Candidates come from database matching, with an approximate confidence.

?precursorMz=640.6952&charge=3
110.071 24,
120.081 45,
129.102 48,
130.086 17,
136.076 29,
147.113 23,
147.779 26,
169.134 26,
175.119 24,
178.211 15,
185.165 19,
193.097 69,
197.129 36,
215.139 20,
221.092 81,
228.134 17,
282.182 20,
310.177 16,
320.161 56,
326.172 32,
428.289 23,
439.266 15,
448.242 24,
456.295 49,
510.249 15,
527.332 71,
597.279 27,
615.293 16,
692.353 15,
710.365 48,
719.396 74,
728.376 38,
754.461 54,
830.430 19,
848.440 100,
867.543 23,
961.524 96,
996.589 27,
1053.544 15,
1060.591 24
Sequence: not identified

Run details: Organism of origin: Borreliella burgdorferi. Sample details: run type: fraction series; strain: B31-5A4; extract: total proteome, high pH reversed-phase fractionation; fraction: fraction 13.